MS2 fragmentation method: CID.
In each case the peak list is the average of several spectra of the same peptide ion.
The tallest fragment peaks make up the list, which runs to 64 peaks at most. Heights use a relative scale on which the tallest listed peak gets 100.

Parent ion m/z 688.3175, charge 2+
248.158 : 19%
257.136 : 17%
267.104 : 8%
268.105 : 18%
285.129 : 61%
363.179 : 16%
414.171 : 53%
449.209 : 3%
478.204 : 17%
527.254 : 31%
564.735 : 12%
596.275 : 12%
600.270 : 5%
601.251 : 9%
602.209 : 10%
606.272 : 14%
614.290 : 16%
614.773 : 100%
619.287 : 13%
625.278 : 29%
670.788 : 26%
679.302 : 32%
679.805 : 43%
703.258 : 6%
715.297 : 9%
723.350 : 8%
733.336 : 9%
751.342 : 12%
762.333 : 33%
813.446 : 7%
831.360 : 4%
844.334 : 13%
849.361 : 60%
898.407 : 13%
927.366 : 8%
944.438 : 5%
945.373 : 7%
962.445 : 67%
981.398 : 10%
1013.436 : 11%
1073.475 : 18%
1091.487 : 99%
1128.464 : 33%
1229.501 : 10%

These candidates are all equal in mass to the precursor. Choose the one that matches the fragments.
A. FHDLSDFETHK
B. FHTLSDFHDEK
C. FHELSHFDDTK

C, sequence FHELSHFDDTK. Totals of matched b and y ions: 6 for A, 4 for B and 19 for C.

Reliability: 99%
Peak annotations: 248.158 y2, 363.179 y3, 478.204 y4, 625.278 y5, 762.333 y6, 849.361 y7, 962.445 y8, 1091.487 y9, 614.773 y10²⁺, 285.129 b2, 414.171 b3, 527.254 b4, 614.290 b5, 751.342 b6, 898.407 b7, 1013.436 b8, 1128.464 b9, 564.735 b9²⁺, 1229.501 b10, 831.360 y7-H2O, 944.438 y8-H2O, 1073.475 y9-H2O, 596.275 b5-H2O, 733.336 b6-H2O, 257.136 a2, 723.350 a6, 679.302 p-H2O²⁺, 267.104 int(HE), 679.805 p-H2O²⁺ isotope